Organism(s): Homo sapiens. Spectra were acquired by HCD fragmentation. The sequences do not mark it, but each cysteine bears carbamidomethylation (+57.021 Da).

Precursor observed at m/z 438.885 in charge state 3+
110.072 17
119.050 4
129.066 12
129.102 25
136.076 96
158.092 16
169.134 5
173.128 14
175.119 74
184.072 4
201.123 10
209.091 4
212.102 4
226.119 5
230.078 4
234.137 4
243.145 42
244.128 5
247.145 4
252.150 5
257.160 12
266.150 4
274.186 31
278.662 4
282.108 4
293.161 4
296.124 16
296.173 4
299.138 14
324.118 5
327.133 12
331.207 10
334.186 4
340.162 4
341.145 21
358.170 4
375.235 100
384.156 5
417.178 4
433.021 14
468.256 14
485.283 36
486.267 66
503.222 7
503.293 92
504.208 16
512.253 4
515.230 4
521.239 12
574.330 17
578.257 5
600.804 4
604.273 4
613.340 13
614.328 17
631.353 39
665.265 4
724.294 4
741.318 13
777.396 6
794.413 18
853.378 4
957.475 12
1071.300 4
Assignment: NDKYYGAQTVR
Match confidence: 0.99
Elemental formula: C57H87N17O19
Calculated mass: 1313.6364 Da
Cleavages seen: 10 of 10
Measured neutral mass: 1313.633 Da
What each peak is:
y3: 375.235
immonium Y: 136.076
y4: 503.293
y1: 175.119
y4-NH3: 486.267
y4-H2O 2+: 243.145
y6: 631.353
y4-H2O: 485.283
y2: 274.186
b3-NH3: 341.145
y7: 794.413
y5: 574.330
y6-NH3: 614.328
y1-NH3: 158.092
b4-NH3: 504.208
internal-YY-CO: 299.138
internal-TV-CO: 173.128
b6: 741.318
y6-H2O: 613.340
internal-GA: 129.066
y2-NH3: 257.160
b4: 521.239
internal-YY: 327.133
y8: 957.475
internal-TV: 201.123
b4-H2O: 503.222
y7-NH3: 777.396
internal-YYG: 384.156
internal-DK: 244.128
y4 2+: 252.150
internal-KYYG: 512.253
b6-NH3: 724.294
b3: 358.170
y10 2+: 600.804
b2: 230.078
b3-H2O: 340.162
y5-H2O 2+: 278.662